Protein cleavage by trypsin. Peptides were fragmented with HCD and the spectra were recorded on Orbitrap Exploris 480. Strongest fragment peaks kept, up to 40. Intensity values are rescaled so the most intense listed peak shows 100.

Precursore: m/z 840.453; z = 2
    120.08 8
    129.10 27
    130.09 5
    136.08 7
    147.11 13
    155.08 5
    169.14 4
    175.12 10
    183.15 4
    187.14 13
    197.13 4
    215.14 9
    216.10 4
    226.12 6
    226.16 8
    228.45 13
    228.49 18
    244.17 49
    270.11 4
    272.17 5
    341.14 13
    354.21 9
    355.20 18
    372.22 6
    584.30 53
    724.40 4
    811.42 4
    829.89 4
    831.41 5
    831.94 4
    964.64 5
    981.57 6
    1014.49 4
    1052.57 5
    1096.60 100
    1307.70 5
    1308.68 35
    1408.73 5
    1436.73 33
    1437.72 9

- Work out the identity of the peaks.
  147.11 [y1 +K]; 244.17 [y2 +P]; 372.22 [y3 +Q]; 584.30 [y5 +PD]; 1307.70 [y11]; 215.14 [b2 +TL]; 981.57 [b9]; 1096.60 [b10 +D]; 1308.68 [b12 +PD]; 1436.73 [b13 +Q]; 129.10 [y1-18]; 130.09 [y1-17]; 226.16 [y2-18]; 354.21 [y3-18]; 197.13 [b2-18]; 355.20 [b4-18]; 187.14 [a2]; 831.94 [prec-17^2+]; 226.12 [internal QP]; 341.14 [internal PDQ]; 724.40 [internal PLREID]

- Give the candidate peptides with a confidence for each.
  TLASPLREIDPDQPK, probability 0.99

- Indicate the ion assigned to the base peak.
  m/z 1096.60: b10, the first 10 residues (TLASPLREID), charge 1+.

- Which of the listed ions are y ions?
  y1, y2, y3, y5 and y11.

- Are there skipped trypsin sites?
  Missed sites: 1, after R7.

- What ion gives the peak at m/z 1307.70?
  The ion observed at m/z 1307.70 is y11. It represents the last 11 residues (PLREIDPDQPK), charge 1+.